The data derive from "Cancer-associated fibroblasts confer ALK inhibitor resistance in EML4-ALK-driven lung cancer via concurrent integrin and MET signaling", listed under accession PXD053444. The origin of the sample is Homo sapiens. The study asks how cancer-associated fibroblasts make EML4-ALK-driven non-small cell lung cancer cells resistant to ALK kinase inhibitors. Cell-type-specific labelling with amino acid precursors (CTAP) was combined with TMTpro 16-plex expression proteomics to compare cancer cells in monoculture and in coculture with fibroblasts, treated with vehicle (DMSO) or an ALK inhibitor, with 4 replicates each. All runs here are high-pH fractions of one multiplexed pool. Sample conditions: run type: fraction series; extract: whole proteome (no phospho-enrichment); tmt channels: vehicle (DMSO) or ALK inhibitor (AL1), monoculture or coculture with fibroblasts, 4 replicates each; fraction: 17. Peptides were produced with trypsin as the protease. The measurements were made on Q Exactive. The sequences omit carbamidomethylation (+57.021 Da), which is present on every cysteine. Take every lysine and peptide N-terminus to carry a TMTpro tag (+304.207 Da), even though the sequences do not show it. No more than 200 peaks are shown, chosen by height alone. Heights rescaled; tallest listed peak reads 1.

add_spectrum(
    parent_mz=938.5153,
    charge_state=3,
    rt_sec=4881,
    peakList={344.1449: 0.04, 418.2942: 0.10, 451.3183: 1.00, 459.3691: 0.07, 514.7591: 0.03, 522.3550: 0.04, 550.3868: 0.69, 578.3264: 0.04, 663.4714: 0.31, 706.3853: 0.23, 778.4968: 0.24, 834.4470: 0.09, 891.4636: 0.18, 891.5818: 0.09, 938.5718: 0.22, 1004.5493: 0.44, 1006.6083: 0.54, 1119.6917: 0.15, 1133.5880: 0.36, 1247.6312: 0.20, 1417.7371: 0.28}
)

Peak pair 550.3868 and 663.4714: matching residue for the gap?
Delta = 113.0846; match: leucine or isoleucine (L/I) (residue mass 113.0841).

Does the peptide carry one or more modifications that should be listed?
No, none to report.

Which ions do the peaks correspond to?
451.3183 → y1+ +K
550.3868 → y2+ +V
663.4714 → y3+ +L
778.4968 → y4+ +D
891.5818 → y5+ +L
1006.6083 → y6+ +D
1119.6917 → y7+ +I
418.2942 → b1+ +L
578.3264 → b2+ +C
706.3853 → b4+ +GA
834.4470 → b6+ +AG
891.4636 → b7+ +G
1004.5493 → b8+ +L
1133.5880 → b9+ +E
1247.6312 → b10+ +N
1417.7371 → b12+ +GL
344.1449 → internal-DLD

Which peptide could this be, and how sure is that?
{"LCGAAGGLENGLNYIDLDLVK": "near certain"}